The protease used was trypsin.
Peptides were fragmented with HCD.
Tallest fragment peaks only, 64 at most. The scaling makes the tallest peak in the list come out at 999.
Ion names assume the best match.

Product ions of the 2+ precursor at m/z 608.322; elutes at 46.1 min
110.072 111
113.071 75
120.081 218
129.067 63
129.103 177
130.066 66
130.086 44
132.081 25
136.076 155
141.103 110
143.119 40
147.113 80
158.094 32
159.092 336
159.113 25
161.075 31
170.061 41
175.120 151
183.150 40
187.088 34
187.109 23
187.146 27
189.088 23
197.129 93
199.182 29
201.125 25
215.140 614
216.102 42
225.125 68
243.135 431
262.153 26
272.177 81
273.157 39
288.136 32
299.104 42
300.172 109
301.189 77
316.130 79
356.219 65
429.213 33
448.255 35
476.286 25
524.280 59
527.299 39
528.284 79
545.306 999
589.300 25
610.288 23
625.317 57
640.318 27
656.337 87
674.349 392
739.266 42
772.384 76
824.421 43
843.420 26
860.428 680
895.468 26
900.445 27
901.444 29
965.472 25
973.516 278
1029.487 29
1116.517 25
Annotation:
* 545.306 = y5
* 860.428 = y7
* 215.140 = a2
* 243.135 = b2
* 674.349 = y6
* 159.092 = immonium W
* 973.516 = y8
* 175.120 = y1
* 300.172 = internal-IW
* 656.337 = y6-H2O
* 272.177 = internal-IW-CO
* 316.130 = internal-WE
* 528.284 = y5-NH3
* 225.125 = b2-H2O
* 356.219 = b3
* 527.299 = y5-H2O
* 273.157 = y5++
* 448.255 = y4
* 429.213 = internal-IWE
* 158.094 = y1-NH3
* 288.136 = internal-WE-CO
* 262.153 = y2
Proposed peptides:
- EIIWEPSVSR [0.99]
Mods: none; Chemical formula: C55H86N14O17; Calculated mass: 1214.6295 Da; Explained intensity: 67%; Bonds covered: 7 of 9; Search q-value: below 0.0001; Order not shown by the fragments: E1-I2, S7-V8
Likely co-fragmented peptide: VSEQFTAMFR/2 at m/z 608.29, with b2 187.109, y5 625.317, y6 772.384, y7 900.445, y8 1029.487, y9 1116.517